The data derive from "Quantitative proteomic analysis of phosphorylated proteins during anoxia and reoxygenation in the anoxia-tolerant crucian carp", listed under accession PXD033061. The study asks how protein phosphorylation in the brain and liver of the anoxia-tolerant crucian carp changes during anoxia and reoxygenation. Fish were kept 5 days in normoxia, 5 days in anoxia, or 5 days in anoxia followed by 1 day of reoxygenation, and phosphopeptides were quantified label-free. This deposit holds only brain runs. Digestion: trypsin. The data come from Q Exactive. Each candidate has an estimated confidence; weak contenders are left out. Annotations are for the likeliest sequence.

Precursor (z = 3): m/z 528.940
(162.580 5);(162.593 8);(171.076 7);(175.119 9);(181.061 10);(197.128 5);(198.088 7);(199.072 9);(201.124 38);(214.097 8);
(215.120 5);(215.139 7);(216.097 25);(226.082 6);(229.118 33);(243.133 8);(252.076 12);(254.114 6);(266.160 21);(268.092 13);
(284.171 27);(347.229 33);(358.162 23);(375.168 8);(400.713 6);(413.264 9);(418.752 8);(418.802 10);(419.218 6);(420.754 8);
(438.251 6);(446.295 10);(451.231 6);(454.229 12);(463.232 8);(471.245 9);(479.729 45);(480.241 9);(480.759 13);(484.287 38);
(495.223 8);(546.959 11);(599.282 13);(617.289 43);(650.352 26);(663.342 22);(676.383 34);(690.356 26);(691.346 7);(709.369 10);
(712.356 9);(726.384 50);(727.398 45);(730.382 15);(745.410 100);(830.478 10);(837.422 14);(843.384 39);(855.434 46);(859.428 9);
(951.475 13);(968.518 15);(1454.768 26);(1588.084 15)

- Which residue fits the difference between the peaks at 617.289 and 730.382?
  The residue mass of leucine or isoleucine (L/I) is 113.084, which matches the gap of 113.093.

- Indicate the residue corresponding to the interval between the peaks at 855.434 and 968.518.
  With a residue mass of 113.084, leucine or isoleucine (L/I) matches the gap of 113.084.

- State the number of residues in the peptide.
  Residues: 13.

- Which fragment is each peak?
  284.171 is y2 +HK; 484.287 is y4 +SL; 726.384 is y6 +NQ; 855.434 is y7 +E; 968.518 is y8 +L; 663.342 is y11^2 +DLE; 727.398 is y12^2 +K; 375.168 is b3 +MKD; 617.289 is b5 +LE; 730.382 is b6 +L; 859.428 is b7 +E; 266.160 is y2-18; 709.369 is y6-17; 837.422 is y7-18; 419.218 is y7-18^2; 951.475 is y8-17; 599.282 is b5-18; 712.356 is b6-18; 358.162 is internal-DLE; 471.245 is internal-DLEL

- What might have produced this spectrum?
  MKDLELENQSLHK (99%)

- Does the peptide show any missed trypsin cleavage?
  Count: 1. Location: after K2.

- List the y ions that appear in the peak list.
  y2, y4, y6, y7, y8, y11 and y12.

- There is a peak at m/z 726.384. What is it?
  Peak m/z 726.384 -> y6: the last 6 residues (NQSLHK), charge 1+.

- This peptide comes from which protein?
  Uncharacterized protein LOC113120571 isoform X1 (LOC113120571, A0A6P6RLE0, Carassius auratus), residues 379 to 391.